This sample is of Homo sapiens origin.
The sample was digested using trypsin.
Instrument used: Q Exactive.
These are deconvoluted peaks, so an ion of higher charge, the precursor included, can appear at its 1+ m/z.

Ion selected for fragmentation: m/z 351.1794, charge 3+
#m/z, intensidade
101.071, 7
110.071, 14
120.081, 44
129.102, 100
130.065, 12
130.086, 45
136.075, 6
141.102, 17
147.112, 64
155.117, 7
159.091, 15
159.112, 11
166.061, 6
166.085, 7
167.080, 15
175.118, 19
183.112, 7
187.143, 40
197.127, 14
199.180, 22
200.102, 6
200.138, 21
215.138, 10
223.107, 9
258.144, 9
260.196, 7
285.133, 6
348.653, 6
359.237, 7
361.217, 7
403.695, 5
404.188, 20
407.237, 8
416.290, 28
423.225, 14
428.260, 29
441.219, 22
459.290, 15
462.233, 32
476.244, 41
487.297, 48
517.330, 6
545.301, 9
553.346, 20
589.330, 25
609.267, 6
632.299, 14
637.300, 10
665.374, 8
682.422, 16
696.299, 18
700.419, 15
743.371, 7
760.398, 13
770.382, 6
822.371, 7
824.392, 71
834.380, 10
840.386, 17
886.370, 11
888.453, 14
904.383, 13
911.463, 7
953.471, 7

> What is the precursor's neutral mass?
1050.516 Da, the result of (m/z minus 1.00728) times 3.

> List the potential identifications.
NIKSM[Oxidation]WEK, probability 0.99

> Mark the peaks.
y1 (147.112), y3 (462.233), y4 (609.267), y5 (696.299), y5²⁺ (348.653), y6 (824.392), y1-H2O (129.102), y1-NH3 (130.086), y2-H2O (258.144), y3-NH3²⁺ (223.107), y5-CH4SO (632.299), y6-CH4SO (760.398), y6-H2O²⁺ (403.695), y6-NH3²⁺ (404.188), a2 (200.138), Imm-W (159.091)

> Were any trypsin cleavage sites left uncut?
1 skipped, after K3.

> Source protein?
Caldesmon (CALD1, Q05682), residues 711 to 718.

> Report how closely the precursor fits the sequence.
The calculated m/z is 351.1795, so the error is -0.4 ppm.

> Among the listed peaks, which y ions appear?
y1, y3, y4, y5 and y6.